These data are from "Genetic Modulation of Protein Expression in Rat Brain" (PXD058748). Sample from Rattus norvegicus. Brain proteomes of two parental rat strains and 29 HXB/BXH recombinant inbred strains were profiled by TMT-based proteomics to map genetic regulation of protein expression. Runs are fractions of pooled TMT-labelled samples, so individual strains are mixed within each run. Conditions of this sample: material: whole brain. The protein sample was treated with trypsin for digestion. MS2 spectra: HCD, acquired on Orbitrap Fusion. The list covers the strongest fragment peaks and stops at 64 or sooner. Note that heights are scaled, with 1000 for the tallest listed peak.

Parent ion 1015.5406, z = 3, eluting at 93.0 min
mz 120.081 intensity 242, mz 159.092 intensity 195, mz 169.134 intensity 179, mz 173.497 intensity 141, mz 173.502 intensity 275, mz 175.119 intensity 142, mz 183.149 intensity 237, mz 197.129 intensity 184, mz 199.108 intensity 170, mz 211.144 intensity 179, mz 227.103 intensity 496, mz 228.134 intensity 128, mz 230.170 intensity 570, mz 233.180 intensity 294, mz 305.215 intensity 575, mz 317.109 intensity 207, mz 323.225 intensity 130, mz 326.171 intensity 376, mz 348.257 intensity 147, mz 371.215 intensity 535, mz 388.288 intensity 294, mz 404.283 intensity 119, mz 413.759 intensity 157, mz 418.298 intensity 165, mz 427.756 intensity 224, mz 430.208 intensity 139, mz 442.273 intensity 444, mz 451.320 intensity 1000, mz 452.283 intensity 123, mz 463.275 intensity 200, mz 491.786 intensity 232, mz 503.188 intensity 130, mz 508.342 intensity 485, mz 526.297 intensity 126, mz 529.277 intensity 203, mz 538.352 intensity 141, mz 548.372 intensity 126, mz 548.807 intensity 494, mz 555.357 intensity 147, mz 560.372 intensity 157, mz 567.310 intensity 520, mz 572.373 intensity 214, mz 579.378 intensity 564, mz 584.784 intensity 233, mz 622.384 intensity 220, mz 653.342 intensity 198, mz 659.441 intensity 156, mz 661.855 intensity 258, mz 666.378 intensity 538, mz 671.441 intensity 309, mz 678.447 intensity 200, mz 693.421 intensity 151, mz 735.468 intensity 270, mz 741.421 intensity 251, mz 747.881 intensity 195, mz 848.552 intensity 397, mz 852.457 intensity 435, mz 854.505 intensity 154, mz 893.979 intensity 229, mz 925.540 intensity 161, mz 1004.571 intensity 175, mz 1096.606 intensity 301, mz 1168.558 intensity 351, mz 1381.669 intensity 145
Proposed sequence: [+304.2071]-FDVWSNDVNLANLM[+15.9949]EQLGVAGK[+304.2071]
Probability correct: 0.99
Mass error: +2.2 ppm; Matched intensity: 38%; Bond coverage: 12 of 21; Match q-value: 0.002; Precursor neutral mass: 3043.600 Da; Order not shown by the fragments: S5-D7, V8-N9, L10-Q16
Fragment matches:
ion	m/z
y1	451.320
y2	508.342
y3	579.378
y4	678.447
y5	735.468
y6	848.552
b1	452.283
b2	567.310
b3	666.378
b4	852.457
b7	1168.558
b9	1381.669
internal GVA	228.134
internal SND	317.109
internal WSND	503.188
immonium F	120.081
immonium W	159.092
cleaved tag	305.215